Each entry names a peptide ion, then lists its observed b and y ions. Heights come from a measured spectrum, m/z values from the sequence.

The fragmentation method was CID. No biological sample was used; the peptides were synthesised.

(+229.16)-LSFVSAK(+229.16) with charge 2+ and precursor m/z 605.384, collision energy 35
343.254 = 0.45 = b1
376.276 = 0.46 = y1
430.286 = 0.34 = b2
447.313 = 0.21 = y2
534.345 = 0.79 = y3
577.355 = 0.44 = b3
633.413 = 0.41 = y4
676.423 = 0.53 = b4
763.455 = 0.20 = b5
780.482 = 0.33 = y5
834.492 = 0.13 = b6
867.514 = 1.00 = y6

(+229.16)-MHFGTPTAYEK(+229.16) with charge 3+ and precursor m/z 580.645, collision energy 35
249.638 = 0.02 = b2++
323.173 = 0.02 = b3++
334.694 = 0.05 = y3++
351.683 = 0.08 = b4++
361.211 = 0.02 = b1
376.276 = 0.57 = y1
402.207 = 0.31 = b5++
420.737 = 0.03 = y5++
450.734 = 0.05 = b6++
469.263 = 0.75 = y6++
498.270 = 0.29 = b2
501.257 = 0.34 = b7++
505.318 = 0.78 = y2
519.787 = 0.18 = y7++
536.776 = 0.86 = b8++
548.298 = 0.16 = y8++
618.308 = 0.39 = b9++
621.832 = 0.11 = y9++
645.338 = 0.13 = b3
668.382 = 1.00 = y3
682.829 = 0.28 = b10++
690.361 = 0.01 = y10++
702.359 = 0.04 = b4
739.419 = 0.48 = y4
803.407 = 0.76 = b5
840.466 = 0.13 = y5
900.460 = 0.02 = b6
937.519 = 0.21 = y6
1001.508 = 0.02 = b7
1072.545 = 0.02 = b8
1095.588 = 0.01 = y8

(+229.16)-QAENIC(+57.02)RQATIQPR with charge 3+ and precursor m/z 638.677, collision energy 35
257.161 = 0.02 = y4++
272.172 = 0.21 = y2
358.229 = 0.29 = b1
400.230 = 0.17 = y3
429.266 = 0.24 = b2
485.283 = 0.14 = y8++
513.314 = 0.19 = y4
551.287 = 0.79 = b7++
558.308 = 0.71 = b3
565.298 = 0.12 = y9++
614.362 = 0.43 = y5
615.317 = 0.31 = b8++
621.840 = 0.17 = y10++
650.835 = 0.24 = b9++
672.351 = 0.69 = b4
678.862 = 0.83 = y11++
685.399 = 0.52 = y6
701.359 = 0.48 = b10++
743.383 = 0.26 = y12++
757.901 = 0.38 = b11++
778.902 = 0.83 = y13++
785.435 = 0.52 = b5
813.458 = 0.86 = y7
821.930 = 1.00 = b12++
870.457 = 0.31 = b13++
945.466 = 0.14 = b6

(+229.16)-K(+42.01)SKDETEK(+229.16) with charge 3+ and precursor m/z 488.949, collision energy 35
188.642 = 0.01 = y1++
244.158 = 0.04 = b2++
253.163 = 0.01 = y2++
303.687 = 0.07 = y3++
308.205 = 0.41 = b3++
365.718 = 0.81 = b4++
368.208 = 0.03 = y4++
376.276 = 0.62 = y1
400.276 = 0.03 = b1
425.721 = 0.04 = y5++
430.240 = 0.70 = b5++
480.764 = 0.78 = b6++
505.318 = 0.76 = y2
545.285 = 0.09 = b7++
606.366 = 1.00 = y3
615.403 = 0.07 = b3
730.430 = 0.09 = b4
735.409 = 0.15 = y4
850.436 = 0.06 = y5
859.472 = 0.05 = b5

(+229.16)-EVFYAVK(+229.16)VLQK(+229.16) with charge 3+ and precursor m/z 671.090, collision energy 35
358.747 = 0.05 = y4++
359.213 = 0.67 = b1
376.276 = 0.55 = y1
458.281 = 0.52 = b2
504.334 = 0.66 = y2
537.376 = 0.73 = y5++
586.910 = 0.30 = y6++
605.350 = 0.48 = b3
617.418 = 1.00 = y3
622.429 = 0.29 = y7++
648.392 = 0.81 = b7++
697.926 = 0.85 = b8++
703.960 = 0.39 = y8++
716.487 = 0.80 = y4
754.468 = 0.62 = b9++
768.413 = 0.44 = b4
777.495 = 0.62 = y9++
818.497 = 0.47 = b10++
827.029 = 0.74 = y10++
839.450 = 0.56 = b5
938.518 = 0.42 = b6
1073.745 = 0.17 = y5
1172.813 = 0.06 = y6
1243.850 = 0.06 = y7
1295.776 = 0.05 = b7
1394.845 = 0.04 = b8
1406.914 = 0.03 = y8
1507.929 = 0.04 = b9

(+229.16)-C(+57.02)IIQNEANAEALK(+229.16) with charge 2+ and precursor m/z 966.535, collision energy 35
376.276 = 0.93 = y1
390.201 = 0.82 = b1
473.282 = 0.03 = y7++
489.360 = 0.51 = y2
503.285 = 0.96 = b2
560.397 = 0.93 = y3
594.825 = 0.01 = y9++
616.369 = 0.95 = b3
658.854 = 0.02 = y10++
689.440 = 0.40 = y4
715.396 = 0.08 = y11++
744.428 = 0.84 = b4
760.477 = 0.49 = y5
771.938 = 0.02 = y12++
858.471 = 0.61 = b5
874.520 = 0.60 = y6
945.557 = 1.00 = y7
987.513 = 0.66 = b6
1058.550 = 0.43 = b7
1074.599 = 0.43 = y8
1172.593 = 0.45 = b8
1188.642 = 0.73 = y9
1243.630 = 0.31 = b9
1316.701 = 0.72 = y10
1372.673 = 0.84 = b10
1429.785 = 0.64 = y11
1443.710 = 0.51 = b11
1542.869 = 0.28 = y12
1556.794 = 0.63 = b12

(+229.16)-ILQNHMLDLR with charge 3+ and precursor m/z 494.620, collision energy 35
175.119 = 0.02 = y1
288.203 = 0.47 = y2
418.253 = 0.10 = b5++
456.338 = 0.01 = b2
483.773 = 0.07 = b6++
516.314 = 0.04 = y4
540.315 = 0.03 = b7++
584.397 = 0.02 = b3
597.829 = 1.00 = b8++
647.354 = 0.06 = y5
698.440 = 0.05 = b4

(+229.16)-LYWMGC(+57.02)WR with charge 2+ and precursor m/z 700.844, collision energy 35
343.254 = 1.00 = b1
361.198 = 0.04 = y2
506.318 = 0.28 = b2
521.229 = 0.03 = y3
529.720 = 0.02 = y7++
578.250 = 0.14 = y4
709.291 = 0.13 = y5
823.437 = 0.21 = b4
880.459 = 0.16 = b5
895.370 = 0.36 = y6
1040.490 = 0.27 = b6
1058.433 = 0.60 = y7
1226.569 = 0.06 = b7

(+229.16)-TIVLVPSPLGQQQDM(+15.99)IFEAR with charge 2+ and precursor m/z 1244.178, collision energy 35
444.302 = 0.16 = b2
543.370 = 0.28 = b3
656.454 = 0.55 = b4
755.523 = 0.83 = b5
774.877 = 0.02 = y13++
782.387 = 0.07 = y6
818.393 = 0.01 = y14++
866.920 = 0.04 = y15++
939.608 = 0.05 = b7
1025.472 = 0.02 = y8
1149.745 = 0.03 = b9
1153.531 = 0.02 = y9
1334.824 = 0.01 = b11
1338.611 = 0.03 = y11
1548.748 = 0.06 = y13
1590.942 = 0.01 = b13
1635.780 = 0.03 = y14
1705.969 = 0.09 = b14
1732.832 = 1.00 = y15
1831.901 = 0.11 = y16
1944.985 = 0.06 = y17

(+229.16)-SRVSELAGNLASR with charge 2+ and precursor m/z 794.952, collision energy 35
262.151 = 0.05 = y2
317.202 = 0.05 = b1
333.188 = 0.03 = y3
446.272 = 0.10 = y4
451.269 = 0.08 = b6++
473.303 = 0.33 = b2
486.787 = 0.08 = b7++
515.298 = 0.05 = b8++
558.804 = 0.05 = y11++
560.315 = 0.10 = y5
572.372 = 0.82 = b3
617.337 = 0.18 = y6
628.862 = 0.67 = b10++
636.855 = 0.13 = y12++
659.404 = 0.28 = b4
664.380 = 1.00 = b11++
688.374 = 0.26 = y7
707.896 = 0.69 = b12++
788.446 = 0.46 = b5
801.458 = 0.97 = y8
901.530 = 0.15 = b6
930.500 = 0.15 = y9
972.568 = 0.15 = b7
1017.532 = 0.26 = y10
1029.589 = 0.15 = b8
1116.601 = 0.69 = y11
1143.632 = 0.31 = b9
1256.716 = 0.21 = b10
1327.753 = 0.23 = b11
1414.785 = 0.64 = b12